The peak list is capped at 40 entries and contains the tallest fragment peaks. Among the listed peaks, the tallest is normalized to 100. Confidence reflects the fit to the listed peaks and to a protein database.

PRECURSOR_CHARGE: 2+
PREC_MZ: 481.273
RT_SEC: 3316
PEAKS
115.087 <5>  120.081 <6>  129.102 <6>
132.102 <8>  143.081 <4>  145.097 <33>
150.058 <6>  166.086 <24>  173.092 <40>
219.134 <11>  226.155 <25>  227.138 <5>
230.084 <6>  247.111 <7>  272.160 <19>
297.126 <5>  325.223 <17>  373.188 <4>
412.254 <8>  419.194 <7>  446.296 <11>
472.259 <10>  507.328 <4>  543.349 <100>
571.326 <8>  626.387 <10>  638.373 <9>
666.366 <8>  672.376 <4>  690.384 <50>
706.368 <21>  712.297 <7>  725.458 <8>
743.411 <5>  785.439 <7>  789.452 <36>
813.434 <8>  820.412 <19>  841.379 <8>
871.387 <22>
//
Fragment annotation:
y1 +L 132.102
y2 +S 219.134
y4 +KV 446.296
y5 +P 543.349
y6 +M(ox) 690.384
y7 +V 789.452
b2 +TA 173.092
b3 +V 272.160
b4 +M(ox) 419.194
b7 +PKV 743.411
y6-CH4SO 626.387
y6-H2O 672.376
y7-CH4SO 725.458
a2 145.097
int(PK) 226.155
int(VM(ox)) 247.111
int(PKV) 325.223
int(M(ox)PK) 373.188
int(PKVS) 412.254
int(VM(ox)PK) 472.259
Proposed peptide: TAVM(ox)PKVSL [99%]
Chemical formula: C42H76N10O13S; Share of listed intensity explained: 69%; Cleavages seen: 6 of 8; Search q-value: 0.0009; Source protein: S phase cyclin A-associated protein in the endoplasmic reticulum (SCAPER, Q9BY12); Protein positions: 279-287; Taxon: Homo sapiens

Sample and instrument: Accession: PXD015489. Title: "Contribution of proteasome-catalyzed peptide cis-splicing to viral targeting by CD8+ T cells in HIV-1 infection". The sample derives from Homo sapiens. Experimental condition: strain: CD4.221 HLA-C*03:03 transfectant; material: B cell line cells; treatment: HIV-1 NL4-3 infection; extract: HLA class I-bound peptides (W6/32 immunoprecipitation). There was no protease digestion in this experiment. Instrument of acquisition: Orbitrap Fusion Lumos.